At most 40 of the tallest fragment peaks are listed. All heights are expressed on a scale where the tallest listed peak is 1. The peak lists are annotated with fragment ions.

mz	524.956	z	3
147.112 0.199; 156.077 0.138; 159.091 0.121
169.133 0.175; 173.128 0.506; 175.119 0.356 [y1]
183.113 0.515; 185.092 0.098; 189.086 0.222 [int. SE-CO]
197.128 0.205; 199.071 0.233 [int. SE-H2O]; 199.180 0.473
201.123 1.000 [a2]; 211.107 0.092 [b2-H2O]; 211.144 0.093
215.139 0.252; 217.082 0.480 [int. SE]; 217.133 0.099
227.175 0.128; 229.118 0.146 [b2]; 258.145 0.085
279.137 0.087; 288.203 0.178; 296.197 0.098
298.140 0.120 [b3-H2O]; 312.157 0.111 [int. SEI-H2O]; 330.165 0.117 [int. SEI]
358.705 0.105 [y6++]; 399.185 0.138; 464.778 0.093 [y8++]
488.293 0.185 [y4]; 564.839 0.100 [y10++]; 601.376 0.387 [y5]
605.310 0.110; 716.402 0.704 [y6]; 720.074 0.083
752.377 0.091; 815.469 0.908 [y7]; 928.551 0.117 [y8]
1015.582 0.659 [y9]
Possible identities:
  EVSEISIVDIANKR: 0.99
Modifications: none; Chemical formula: C67H117N19O24; Explained intensity: 61%; Bond coverage: 9 of 13; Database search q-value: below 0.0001; Protein's organism: Homo sapiens

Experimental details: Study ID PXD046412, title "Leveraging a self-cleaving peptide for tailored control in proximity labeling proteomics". Sampled organism(s): Homo sapiens. Sample conditions: material: cells; extract: streptavidin pull-down of biotinylated proteins. Proteins were proteolysed with trypsin. Instrument = Q Exactive HF. Fragments with a clear isotope pattern were recalculated as singly charged ions.